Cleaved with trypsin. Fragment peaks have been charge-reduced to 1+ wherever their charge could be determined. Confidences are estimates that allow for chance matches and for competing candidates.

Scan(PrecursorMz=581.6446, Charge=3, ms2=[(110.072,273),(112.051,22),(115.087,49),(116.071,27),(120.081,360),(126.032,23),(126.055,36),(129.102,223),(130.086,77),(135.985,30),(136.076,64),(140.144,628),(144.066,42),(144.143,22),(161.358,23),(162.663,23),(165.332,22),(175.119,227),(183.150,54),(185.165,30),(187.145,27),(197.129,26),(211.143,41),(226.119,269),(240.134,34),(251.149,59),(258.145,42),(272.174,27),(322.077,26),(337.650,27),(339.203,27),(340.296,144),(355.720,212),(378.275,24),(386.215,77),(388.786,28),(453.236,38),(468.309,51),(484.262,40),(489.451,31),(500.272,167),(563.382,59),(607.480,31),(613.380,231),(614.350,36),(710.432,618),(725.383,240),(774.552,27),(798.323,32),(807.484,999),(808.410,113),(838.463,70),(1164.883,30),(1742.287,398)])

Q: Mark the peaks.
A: 175.119 = y1, 808.410 = y7, 453.236 = y8^2, 258.145 = b2, 500.272 = b4, 725.383 = b6, 838.463 = b7, 613.380 = y6-98, 710.432 = y7-98, 355.720 = y7-98^2, 807.484 = y8-98, 240.134 = b2-18, 183.150 = int LP-28, 211.143 = int LP, 226.119 = int PQ, 339.203 = int LPQ

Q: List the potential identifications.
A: KEELPQLPPGAS[+79.9663]LKR (very strong, 99%)